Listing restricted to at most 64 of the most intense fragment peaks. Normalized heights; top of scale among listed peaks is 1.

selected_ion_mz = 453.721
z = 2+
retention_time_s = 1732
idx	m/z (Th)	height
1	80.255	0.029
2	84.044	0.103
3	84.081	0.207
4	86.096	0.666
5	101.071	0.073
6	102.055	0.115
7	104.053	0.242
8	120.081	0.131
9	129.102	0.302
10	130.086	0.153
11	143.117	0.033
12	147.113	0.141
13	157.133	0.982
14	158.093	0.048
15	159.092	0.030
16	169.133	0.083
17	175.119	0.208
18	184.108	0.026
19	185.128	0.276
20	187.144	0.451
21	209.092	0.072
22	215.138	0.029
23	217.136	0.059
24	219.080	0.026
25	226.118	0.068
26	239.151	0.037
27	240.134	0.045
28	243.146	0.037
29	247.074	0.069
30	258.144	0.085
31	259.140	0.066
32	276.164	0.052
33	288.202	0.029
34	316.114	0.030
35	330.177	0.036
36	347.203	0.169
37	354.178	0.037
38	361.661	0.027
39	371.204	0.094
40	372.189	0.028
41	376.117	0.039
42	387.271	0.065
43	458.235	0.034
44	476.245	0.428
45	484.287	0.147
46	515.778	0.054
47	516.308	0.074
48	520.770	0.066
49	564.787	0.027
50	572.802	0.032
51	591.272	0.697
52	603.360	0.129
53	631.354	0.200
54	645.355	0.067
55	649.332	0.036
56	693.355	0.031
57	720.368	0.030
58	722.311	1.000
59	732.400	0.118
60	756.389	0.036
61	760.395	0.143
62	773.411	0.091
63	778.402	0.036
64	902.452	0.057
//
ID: ALMDEATR
Assignment confidence: 0.99
Other possibilities: none
Mods: none
Calculated monoisotopic mass: 905.4277 Da
Share of listed intensity explained: 59%
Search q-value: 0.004
Neutral mass: 905.427 Da
Labelled peaks: E-H2O immonium 84.044, L/I immonium 86.096, E immonium 102.055, M immonium 104.053, a2 157.133, y1-NH3 158.093, y1 175.119, b2 185.128, int. MD-CO 219.080, int. MD 247.074, y2-NH3 259.140, y2 276.164, int. DEA 316.114, y3-NH3 330.177, y3 347.203, y6(2+) 361.661, int. MDE 376.117, y4-H2O 458.235, y4 476.245, y5 591.272, y6 722.311

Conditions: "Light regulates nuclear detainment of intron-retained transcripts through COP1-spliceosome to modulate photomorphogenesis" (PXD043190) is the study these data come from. Sample source (organism): Arabidopsis thaliana. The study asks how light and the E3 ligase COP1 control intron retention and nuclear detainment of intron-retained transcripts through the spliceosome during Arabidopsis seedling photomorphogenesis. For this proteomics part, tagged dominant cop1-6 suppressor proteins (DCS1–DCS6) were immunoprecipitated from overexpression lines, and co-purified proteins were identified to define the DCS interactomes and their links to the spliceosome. Experimental condition: genotype: DCS1 overexpression (YFP tag); treatment: immunoprecipitation bait DCS1 (YFP tag). The sample was digested using trypsin. Fragment spectra were generated by HCD and measured on Orbitrap Fusion.